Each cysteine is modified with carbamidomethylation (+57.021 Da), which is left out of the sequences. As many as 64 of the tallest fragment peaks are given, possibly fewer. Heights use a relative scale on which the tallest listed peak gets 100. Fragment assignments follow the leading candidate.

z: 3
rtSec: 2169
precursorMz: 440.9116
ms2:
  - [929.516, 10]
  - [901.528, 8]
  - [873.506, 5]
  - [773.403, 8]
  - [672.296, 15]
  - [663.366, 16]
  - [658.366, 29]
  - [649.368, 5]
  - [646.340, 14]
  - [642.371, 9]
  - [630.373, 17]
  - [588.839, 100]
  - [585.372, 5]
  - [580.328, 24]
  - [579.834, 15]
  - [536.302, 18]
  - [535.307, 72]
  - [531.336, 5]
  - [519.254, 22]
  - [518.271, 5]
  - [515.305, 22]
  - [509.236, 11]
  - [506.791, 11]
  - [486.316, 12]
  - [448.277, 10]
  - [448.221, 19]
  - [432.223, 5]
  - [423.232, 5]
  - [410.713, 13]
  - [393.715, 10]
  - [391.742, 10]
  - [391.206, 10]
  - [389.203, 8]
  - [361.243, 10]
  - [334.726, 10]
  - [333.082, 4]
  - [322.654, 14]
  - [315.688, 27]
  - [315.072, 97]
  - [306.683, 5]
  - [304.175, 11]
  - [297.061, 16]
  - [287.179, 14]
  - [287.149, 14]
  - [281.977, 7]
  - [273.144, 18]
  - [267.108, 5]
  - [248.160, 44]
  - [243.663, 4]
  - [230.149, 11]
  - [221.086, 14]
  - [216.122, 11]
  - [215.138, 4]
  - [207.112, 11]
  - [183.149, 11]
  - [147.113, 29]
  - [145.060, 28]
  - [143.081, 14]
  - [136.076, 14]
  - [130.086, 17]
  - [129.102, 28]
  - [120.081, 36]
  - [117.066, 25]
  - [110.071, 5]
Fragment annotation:
147.113	y1 +K
248.160	y2 +T
361.243	y3 +L
448.277	y4 +S
535.307	y5 +S
663.366	y6 +Q
873.506	y8 +PI
515.305	y9^2 +R
588.839	y10^2 +F
145.060	b2 +GS
273.144	b5^2 +FRP
658.366	b6 +I
393.715	b7^2 +Q
129.102	y1-H2O
130.086	y1-NH3
230.149	y2-H2O
646.340	y6-NH3
506.791	y9-NH3^2
579.834	y10-H2O^2
580.328	y10-NH3^2
117.066	a2
630.373	a6
215.138	LT internal
304.175	FR internal
389.203	SSLT internal
391.206	SFR internal
120.081	immonium F
ID: GSFRPIQSSLTK
Est. probability: 99%
Explained intensity: 56%
Bonds covered: 10 of 11
From protein: Protein cramped-like (CRAMP1, Q96RY5)
Position in protein: 920-931
Order taken from the database: G1-S2

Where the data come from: The origin of the sample is Homo sapiens. The protein sample was treated with trypsin for digestion. The experiment used HCD for fragmentation.